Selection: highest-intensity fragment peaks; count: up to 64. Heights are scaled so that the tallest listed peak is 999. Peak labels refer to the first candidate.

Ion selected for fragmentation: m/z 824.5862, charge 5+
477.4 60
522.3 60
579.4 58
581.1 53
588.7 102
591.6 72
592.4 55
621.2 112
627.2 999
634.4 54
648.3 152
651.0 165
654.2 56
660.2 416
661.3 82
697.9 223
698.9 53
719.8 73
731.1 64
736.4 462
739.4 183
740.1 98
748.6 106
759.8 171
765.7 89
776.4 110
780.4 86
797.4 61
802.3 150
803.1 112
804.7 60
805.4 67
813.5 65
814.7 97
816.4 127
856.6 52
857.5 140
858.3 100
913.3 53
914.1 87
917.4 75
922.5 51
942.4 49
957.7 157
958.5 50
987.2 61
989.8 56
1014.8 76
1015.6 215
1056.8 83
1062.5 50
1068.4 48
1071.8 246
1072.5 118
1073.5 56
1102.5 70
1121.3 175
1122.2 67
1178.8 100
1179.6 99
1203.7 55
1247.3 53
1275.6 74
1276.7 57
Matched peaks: 627.2 = b15+++, 736.4 = b18+++, 660.2 = b16+++, 1071.8 = y17++, 697.9 = b11++ or b17+++, 1121.3 = y18++, 759.8 = b19+++, 957.7 = y15++, 648.3 = b10++, 816.4 = b6, 776.4 = y12++, 748.6 = b12++, 1178.8 = y19++, 780.4 = y6, 917.4 = y7, 1275.6 = y10, 477.4 = b7++, 522.3 = y4, 1276.7 = y10 isotope, 634.4 = y5-NH3, 1247.3 = y20++, 1068.4 = b8
ID: [TMT6plex]-SGAQNEHDNLVTMHDVLDAQYLYDNEHEEAYLR
Conf.: 99%
Also possible: none found
Molecular formula: C174[13C]4H265N48[15N]O62S | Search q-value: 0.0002 | From protein: Centromere/microtubule-binding protein cbf5 (PAPYR_3224, A0ABQ8UN45) | Position in protein: 229-261 | Residues whose order the peaks leave open: S1-E6, N9-L10, V11-T12, L17-D18, Q20-Y21, L22-Y23, D24-E26, A30-R33

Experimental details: The sample derives from Paratrimastix pyriformis. Conditions of this sample: material: cells; tmt channels: differential centrifugation subcellular fractions (LOPIT). Peptides were generated by digestion with trypsin. MS2 spectra: CID, acquired on Orbitrap Fusion. Low-resolution MS/MS; allow 0.5 m/z on fragment masses.